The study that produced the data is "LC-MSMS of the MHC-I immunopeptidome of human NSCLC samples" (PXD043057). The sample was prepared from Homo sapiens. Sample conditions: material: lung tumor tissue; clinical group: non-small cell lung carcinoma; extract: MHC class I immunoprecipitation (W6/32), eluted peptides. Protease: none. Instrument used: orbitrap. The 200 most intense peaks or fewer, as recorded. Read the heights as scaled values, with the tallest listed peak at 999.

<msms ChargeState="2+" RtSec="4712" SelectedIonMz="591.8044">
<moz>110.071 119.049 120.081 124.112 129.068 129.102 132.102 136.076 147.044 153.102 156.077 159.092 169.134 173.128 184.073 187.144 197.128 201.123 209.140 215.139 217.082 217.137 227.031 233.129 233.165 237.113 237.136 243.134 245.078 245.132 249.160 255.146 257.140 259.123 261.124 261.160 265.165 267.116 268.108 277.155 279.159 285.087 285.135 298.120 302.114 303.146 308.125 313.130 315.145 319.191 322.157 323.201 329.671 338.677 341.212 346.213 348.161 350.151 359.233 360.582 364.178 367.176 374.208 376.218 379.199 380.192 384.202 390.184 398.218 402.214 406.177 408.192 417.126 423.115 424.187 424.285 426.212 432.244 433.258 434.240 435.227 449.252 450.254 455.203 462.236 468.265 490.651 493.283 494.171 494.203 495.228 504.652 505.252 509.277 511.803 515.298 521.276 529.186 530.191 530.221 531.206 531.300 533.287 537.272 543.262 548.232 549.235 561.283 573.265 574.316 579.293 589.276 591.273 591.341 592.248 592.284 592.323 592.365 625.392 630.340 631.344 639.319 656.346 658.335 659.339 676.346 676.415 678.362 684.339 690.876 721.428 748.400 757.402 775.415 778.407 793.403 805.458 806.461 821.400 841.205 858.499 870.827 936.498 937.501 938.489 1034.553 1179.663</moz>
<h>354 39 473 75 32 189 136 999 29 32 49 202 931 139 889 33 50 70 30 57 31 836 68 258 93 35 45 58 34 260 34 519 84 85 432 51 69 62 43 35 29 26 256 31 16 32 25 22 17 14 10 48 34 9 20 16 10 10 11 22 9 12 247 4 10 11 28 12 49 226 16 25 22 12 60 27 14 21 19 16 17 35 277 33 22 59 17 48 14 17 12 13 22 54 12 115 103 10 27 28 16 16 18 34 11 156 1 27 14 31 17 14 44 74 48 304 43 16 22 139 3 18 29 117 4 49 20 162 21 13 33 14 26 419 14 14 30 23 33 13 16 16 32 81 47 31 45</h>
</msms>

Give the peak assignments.
255.15 -> y2 +HV; 402.21 -> y3 +F; 515.30 -> y4 +I; 678.36 -> y5 +Y; 775.42 -> y6 +P; 245.13 -> b2 +LM; 408.19 -> b3 +Y; 505.25 -> b4 +P; 237.14 -> y2-H2O; 384.20 -> y3-H2O; 390.18 -> b3-H2O; 217.14 -> a2; 374.21 -> int(PYI); 398.22 -> int(IFH); 424.19 -> int(YPY); 521.28 -> int(PYIF); 537.27 -> int(YPYI); 561.28 -> int(YIFH); 658.34 -> int(PYIFH); 110.07 -> H immonium; 120.08 -> F immonium; 136.08 -> Y immonium; 659.34 -> int(PYIFH)+i

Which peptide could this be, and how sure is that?
* LMYPYIFHV (near certain)

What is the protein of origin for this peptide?
Constitutive coactivator of PPAR-gamma-like protein 1 (FAM120A, Q9NZB2), residues 567 to 575.